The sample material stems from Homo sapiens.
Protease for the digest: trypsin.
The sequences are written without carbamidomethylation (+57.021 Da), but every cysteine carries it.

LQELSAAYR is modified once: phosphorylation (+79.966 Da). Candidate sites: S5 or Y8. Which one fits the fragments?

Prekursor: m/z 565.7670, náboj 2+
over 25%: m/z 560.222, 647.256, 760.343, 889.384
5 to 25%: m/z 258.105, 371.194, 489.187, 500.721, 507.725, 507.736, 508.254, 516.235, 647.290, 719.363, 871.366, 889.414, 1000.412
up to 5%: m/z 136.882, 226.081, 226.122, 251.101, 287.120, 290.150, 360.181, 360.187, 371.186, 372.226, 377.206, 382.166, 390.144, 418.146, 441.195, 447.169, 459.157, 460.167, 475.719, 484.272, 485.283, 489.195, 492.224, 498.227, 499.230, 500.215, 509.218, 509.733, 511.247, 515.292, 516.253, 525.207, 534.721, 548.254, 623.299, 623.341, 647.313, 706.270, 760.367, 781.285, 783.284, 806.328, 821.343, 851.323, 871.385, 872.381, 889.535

y2 at 418.146, y3 at 489.187 and y4 at 560.222 can be matched with the modification on Y8, but not with it on S5. Result: site Y8, LQELSAAY[Phospho]R.

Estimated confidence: almost certain
Interpreted peaks:
371.194: b3
418.146: y2
484.272: b4
489.187: y3
500.215: y8-H2O++
509.218: y8++
560.222: y4
647.256: y5
760.343: y6
871.366: y7-H2O
889.384: y7
1000.412: y8-NH3